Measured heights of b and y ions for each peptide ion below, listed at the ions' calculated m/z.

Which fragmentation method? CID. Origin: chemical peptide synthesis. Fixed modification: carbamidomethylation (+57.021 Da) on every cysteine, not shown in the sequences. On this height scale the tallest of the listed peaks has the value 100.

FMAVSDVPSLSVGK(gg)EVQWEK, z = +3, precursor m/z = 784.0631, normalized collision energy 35
- (279.116; 9) <b2>
- (350.153; 10) <b3>
- (449.222; 6) <b4>
- (462.235; 2) <y3>
- (536.254; 1) <b5>
- (590.293; 2) <y4>
- (651.281; 2) <b6>
- (652.336; 1) <y10++>
- (689.362; 1) <y5>
- (750.349; 4) <b7>
- (752.394; 2) <y12++>
- (766.893; 1) <b14++>
- (800.920; 11) <y13++>
- (818.404; 1) <y6>
- (850.454; 10) <y14++>
- (907.968; 9) <y15++>
- (951.484; 47) <y16++>
- (1001.018; 19) <y17++>
- (1036.537; 100) <y18++>
- (1038.017; 32) <b18++>
- (1102.057; 1) <y19++>
- (1102.538; 3) <b19++>
- (1117.564; 2) <y8>
- (1303.664; 1) <y10>
- (1600.833; 1) <y13>

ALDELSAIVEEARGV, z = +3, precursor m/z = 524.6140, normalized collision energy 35
- (175.108; 9) <y2>
- (185.128; 7) <b2>
- (266.148; 5) <y5++>
- (300.155; 2) <b3>
- (331.209; 30) <y3>
- (380.203; 49) <y7++>
- (402.246; 40) <y4>
- (429.198; 14) <b4>
- (436.745; 9) <y8++>
- (472.264; 19) <y9++>
- (515.780; 100) <y10++>
- (531.289; 23) <y5>
- (542.282; 23) <b5>
- (572.322; 5) <y11++>
- (629.314; 16) <b6>
- (636.843; 2) <y12++>
- (660.331; 67) <y6>
- (694.357; 19) <y13++>
- (699.367; 98) <b13++>
- (700.351; 37) <b7>
- (727.878; 35) <b14++>
- (759.400; 12) <y7>
- (813.435; 47) <b8>
- (912.504; 19) <b9>
- (1041.546; 5) <b10>
- (1170.589; 2) <b11>

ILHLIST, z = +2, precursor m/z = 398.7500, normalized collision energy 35
- (120.066; 17) <y1>
- (207.098; 39) <y2>
- (227.175; 6) <b2>
- (285.666; 2) <y5++>
- (295.705; 2) <b5++>
- (320.182; 5) <y3>
- (339.221; 10) <b6++>
- (342.208; 2) <y6++>
- (364.234; 7) <b3>
- (433.266; 2) <y4>
- (477.318; 17) <b4>
- (570.325; 5) <y5>
- (590.402; 100) <b5>
- (677.434; 77) <b6>
- (683.409; 3) <y6>

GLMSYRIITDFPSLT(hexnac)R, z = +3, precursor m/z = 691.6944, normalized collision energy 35
- (296.669; 1) <y3++>
- (302.153; 1) <b3>
- (389.185; 25) <b4>
- (411.221; 2) <b7++>
- (462.245; 6) <y6++>
- (467.763; 12) <b8++>
- (479.246; 3) <y2>
- (518.286; 9) <b9++>
- (519.759; 4) <y7++>
- (552.249; 2) <b5>
- (570.283; 11) <y8++>
- (575.800; 12) <b10++>
- (592.330; 4) <y3>
- (626.825; 6) <y9++>
- (649.334; 100) <b11++>
- (679.362; 8) <y4>
- (683.367; 19) <y10++>
- (708.350; 2) <b6>
- (741.376; 3) <b13++>
- (761.417; 2) <y11++>
- (776.415; 76) <y5>
- (797.919; 2) <b14++>
- (821.434; 6) <b7>
- (842.949; 6) <y12++>
- (886.465; 12) <y13++>
- (923.483; 6) <y6>
- (934.518; 14) <b8>
- (951.985; 11) <y14++>
- (1035.566; 3) <b9>
- (1038.510; 5) <y7>
- (1139.558; 7) <y8>
- (1150.593; 13) <b10>
- (1297.661; 11) <b11>

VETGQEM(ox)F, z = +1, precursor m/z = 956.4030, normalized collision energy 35
- (313.122; 3) <y2>
- (330.166; 2) <b3>
- (387.187; 1) <b4>
- (442.164; 6) <y3>
- (515.246; 9) <b5>
- (570.223; 3) <y4>
- (627.244; 13) <y5>
- (644.289; 21) <b6>
- (728.292; 100) <y6>
- (791.324; 34) <b7>
- (857.335; 3) <y7>

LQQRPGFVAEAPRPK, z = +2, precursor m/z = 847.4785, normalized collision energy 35
- (497.319; 8) <y4>
- (526.310; 21) <b4>
- (568.357; 62) <y5>
- (662.878; 8) <y12++>
- (725.899; 100) <b13++>
- (726.907; 8) <y13++>
- (768.436; 8) <y7>
- (774.426; 12) <b14++>
- (790.936; 17) <y14++>
- (997.558; 8) <b9>
- (1126.600; 100) <b10>
- (1168.647; 62) <y11>
- (1197.637; 25) <b11>

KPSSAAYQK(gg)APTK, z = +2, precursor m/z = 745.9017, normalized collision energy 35
- (226.155; 8) <b2>
- (248.160; 4) <y2>
- (313.187; 7) <b3>
- (345.213; 64) <y3>
- (416.250; 26) <y4>
- (417.211; 3) <b8++>
- (471.256; 9) <b5>
- (475.259; 3) <y7++>
- (510.777; 1) <y8++>
- (538.280; 3) <b9++>
- (542.293; 11) <b6>
- (546.296; 2) <y9++>
- (589.812; 3) <y10++>
- (622.325; 6) <b11++>
- (633.328; 5) <y11++>
- (658.388; 19) <y5>
- (672.849; 36) <b12++>
- (681.854; 100) <y12++>
- (705.357; 24) <b7>
- (786.447; 15) <y6>
- (833.415; 18) <b8>
- (949.510; 41) <y7>
- (1020.547; 31) <y8>
- (1075.553; 18) <b9>
- (1091.584; 10) <y9>
- (1146.590; 88) <b10>
- (1178.616; 27) <y10>
- (1265.648; 39) <y11>
- (1344.691; 3) <b12>
- (1362.701; 21) <y12>

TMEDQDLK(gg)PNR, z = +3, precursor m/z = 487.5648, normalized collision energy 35
- (175.119; 2) <y1>
- (193.611; 3) <y3++>
- (233.095; 15) <b2>
- (289.162; 1) <y2>
- (314.680; 12) <y4++>
- (362.138; 3) <b3>
- (371.222; 8) <y5++>
- (386.215; 74) <y3>
- (428.735; 3) <y6++>
- (477.165; 4) <b4>
- (492.765; 3) <y7++>
- (538.240; 8) <b8++>
- (550.278; 9) <y8++>
- (586.766; 2) <b9++>
- (614.799; 100) <y9++>
- (628.353; 12) <y4>
- (680.320; 13) <y10++>
- (720.250; 6) <b6>
- (741.437; 2) <y5>
- (833.335; 4) <b7>
- (856.464; 1) <y6>
- (1075.472; 1) <b8>